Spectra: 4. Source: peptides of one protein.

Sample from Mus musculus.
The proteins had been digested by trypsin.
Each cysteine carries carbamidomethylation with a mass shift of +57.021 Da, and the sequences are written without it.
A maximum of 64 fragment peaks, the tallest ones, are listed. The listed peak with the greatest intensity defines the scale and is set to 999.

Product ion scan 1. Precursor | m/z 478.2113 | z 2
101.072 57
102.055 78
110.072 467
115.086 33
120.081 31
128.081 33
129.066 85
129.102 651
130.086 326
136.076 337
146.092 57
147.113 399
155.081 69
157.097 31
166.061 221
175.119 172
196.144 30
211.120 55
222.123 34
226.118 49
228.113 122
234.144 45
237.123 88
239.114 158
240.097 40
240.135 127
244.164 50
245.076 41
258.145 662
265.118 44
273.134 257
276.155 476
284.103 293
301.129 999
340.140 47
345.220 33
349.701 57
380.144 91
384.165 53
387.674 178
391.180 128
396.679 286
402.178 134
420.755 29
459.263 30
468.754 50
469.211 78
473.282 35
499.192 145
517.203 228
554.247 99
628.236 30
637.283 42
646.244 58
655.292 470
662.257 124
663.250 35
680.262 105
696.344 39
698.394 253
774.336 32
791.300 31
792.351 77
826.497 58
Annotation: 147.113 (y1 +K), 276.155 (y2 +E), 391.180 (y3 +D), 554.247 (y4 +Y), 655.292 (y5 +T), 792.351 (y6 +H), 396.679 (y6^2), 301.129 (b2 +YH), 402.178 (b3 +T), 680.262 (b5 +YD), 129.102 (y1-18), 130.086 (y1-17), 258.145 (y2-18), 637.283 (y5-18), 774.336 (y6-18), 387.674 (y6-18^2), 384.165 (b3-18), 662.257 (b5-18), 791.300 (b6-18), 273.134 (a2), 211.120 (int HT-28), 237.123 (int TY-28), 239.114 (int HT), 245.076 (int DE), 265.118 (int TY), 380.144 (int TYD), 517.203 (int HTYD), 102.055 (E immonium), 110.072 (H immonium), 136.076 (Y immonium)
Matches:
1. YHTYDEK (prob. 0.99)

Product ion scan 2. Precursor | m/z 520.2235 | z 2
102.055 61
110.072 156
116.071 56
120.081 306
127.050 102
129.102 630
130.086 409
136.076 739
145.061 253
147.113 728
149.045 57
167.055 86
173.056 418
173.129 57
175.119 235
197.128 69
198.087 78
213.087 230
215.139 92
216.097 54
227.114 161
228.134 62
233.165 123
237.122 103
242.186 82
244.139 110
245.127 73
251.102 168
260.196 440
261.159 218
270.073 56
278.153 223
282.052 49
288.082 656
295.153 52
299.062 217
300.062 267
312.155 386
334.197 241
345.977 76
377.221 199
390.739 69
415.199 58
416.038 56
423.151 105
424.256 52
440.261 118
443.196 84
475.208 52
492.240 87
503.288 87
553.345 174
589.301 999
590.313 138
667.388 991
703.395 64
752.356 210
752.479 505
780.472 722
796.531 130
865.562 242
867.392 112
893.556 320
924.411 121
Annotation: 147.113 (y1 +K), 278.153 (y2 +M), 377.221 (y3 +V), 589.301 (y5 +PD), 295.153 (y5^2), 752.356 (y6 +Y), 867.392 (y7 +D), 924.411 (y8 +G), 173.056 (b2 +N(+0.98)G), 288.082 (b3 +D), 129.102 (y1-18), 130.086 (y1-17), 270.073 (b3-18), 145.061 (a2), 312.155 (int PDV), 443.196 (int PDVM), 136.076 (Y immonium)
Matches:
1. N(+0.98)GDYPDVMK (prob. 0.99)

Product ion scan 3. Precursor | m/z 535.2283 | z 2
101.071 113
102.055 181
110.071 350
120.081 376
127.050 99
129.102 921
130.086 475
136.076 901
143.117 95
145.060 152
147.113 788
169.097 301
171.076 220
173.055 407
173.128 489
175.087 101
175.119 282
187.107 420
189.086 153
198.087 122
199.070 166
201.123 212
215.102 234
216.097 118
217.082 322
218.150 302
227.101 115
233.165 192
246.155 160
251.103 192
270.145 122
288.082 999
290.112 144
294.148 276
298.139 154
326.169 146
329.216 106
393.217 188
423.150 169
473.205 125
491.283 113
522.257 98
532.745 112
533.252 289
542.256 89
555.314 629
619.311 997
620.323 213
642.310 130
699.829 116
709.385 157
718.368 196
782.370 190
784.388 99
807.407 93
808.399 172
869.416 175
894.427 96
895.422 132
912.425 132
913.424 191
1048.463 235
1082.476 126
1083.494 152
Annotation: 147.113 (y1 +K), 294.148 (y2 +M(+15.99)), 393.217 (y3 +V), 522.257 (y4 +E), 619.311 (y5 +P), 782.370 (y6 +Y), 173.055 (b2 +N(+0.98)G), 288.082 (b3 +D), 129.102 (y1-18), 130.086 (y1-17), 329.216 (y3-64), 555.314 (y5-64), 145.060 (a2), 326.169 (int PEV), 473.205 (int PEVM(+15.99)), 102.055 (E immonium), 136.076 (Y immonium)
Matches:
1. N(+0.98)GDYPEVM(+15.99)K (prob. 0.98)

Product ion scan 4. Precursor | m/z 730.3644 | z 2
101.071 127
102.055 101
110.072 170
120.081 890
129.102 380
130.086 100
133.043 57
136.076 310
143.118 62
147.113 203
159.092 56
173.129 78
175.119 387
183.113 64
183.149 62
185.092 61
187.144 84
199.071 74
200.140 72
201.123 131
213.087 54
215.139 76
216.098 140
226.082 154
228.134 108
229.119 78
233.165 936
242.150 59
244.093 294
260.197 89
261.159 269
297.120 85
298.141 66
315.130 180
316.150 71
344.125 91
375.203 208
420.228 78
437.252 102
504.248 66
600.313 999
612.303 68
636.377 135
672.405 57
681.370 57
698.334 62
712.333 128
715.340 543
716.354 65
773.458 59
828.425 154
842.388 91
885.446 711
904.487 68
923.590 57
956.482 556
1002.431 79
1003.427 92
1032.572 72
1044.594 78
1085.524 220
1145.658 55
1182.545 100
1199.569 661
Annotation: 175.119 (y1 +R), 437.252 (y3 +YV), 600.313 (y4 +Y), 715.340 (y5 +N(+0.98)), 828.425 (y6 +L), 885.446 (y7 +G), 956.482 (y8 +A), 1085.524 (y9 +E), 1199.569 (y10 +N), 261.159 (b2 +FI), 375.203 (b3 +N), 504.248 (b4 +E), 420.228 (y3-17), 1182.545 (y10-17), 233.165 (a2), 200.140 (int IN-28), 201.123 (int LN(+0.98)-28), 216.098 (int NE-28), 226.082 (int NE-18), 228.134 (int IN), 229.119 (int LN(+0.98)), 242.150 (int AGL), 244.093 (int NE), 297.120 (int NEA-18), 315.130 (int NEA), 102.055 (E immonium), 120.081 (F immonium), 136.076 (Y immonium)
Matches:
1. FINEAGLN(+0.98)YYVR (prob. 0.99)

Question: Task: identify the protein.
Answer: Lactase/phlorizin hydrolase (Lct, F8VPT3).